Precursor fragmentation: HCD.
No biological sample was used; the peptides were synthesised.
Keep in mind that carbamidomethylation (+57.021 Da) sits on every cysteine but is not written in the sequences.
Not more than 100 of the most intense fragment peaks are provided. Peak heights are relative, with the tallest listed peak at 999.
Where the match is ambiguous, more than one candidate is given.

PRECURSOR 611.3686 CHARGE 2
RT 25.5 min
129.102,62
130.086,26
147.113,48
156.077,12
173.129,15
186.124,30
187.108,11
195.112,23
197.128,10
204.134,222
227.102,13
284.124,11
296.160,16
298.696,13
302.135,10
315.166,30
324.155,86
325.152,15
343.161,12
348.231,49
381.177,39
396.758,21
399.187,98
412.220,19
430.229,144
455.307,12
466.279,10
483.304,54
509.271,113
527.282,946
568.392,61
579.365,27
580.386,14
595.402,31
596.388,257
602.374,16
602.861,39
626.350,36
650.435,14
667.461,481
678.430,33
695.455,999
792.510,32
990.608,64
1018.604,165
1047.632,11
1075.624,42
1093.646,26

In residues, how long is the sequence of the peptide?
12 amino acid residues.

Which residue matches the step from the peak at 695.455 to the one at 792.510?
Peak-to-peak difference 97.055; matches proline (P), residue mass 97.053.

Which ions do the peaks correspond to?
y1+ +K = 147.113, y2+ +G = 204.134, y4+ +PE = 430.229, y5+ +P = 527.282, y6+ +V = 626.350, b5+ = 483.304, b6+ +I = 596.388, b6++ = 298.696, b7+ +V = 695.455, b7++ = 348.231, b8+ +P = 792.510, b8++ = 396.758, b10+ +PE = 1018.604, b11+ +G = 1075.624, y1-H2O+ = 129.102, y1-NH3+ = 130.086, y2-H2O+ = 186.124, y2-NH3+ = 187.108, y3-H2O+ = 315.166, y4-H2O+ = 412.220, y5-H2O+ = 509.271, b5-NH3+ = 466.279, b6-NH3+ = 579.365, b7-NH3+ = 678.430, a5+ = 455.307, a6+ = 568.392, a7+ = 667.461, a10+ = 990.608, a11+ = 1047.632, parent-NH3++ = 602.861, internal-PP = 195.112, internal-VP = 197.128, internal-PE = 227.102, internal-PEG = 284.124, internal-PPE = 324.155, internal-PPEG = 381.177

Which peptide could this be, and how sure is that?
RVAGVIVPPEGK - 99%

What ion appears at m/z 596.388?
The ion at m/z 596.388 is b6+, corresponding to the first 6 residues (RVAGVI), charge 1+.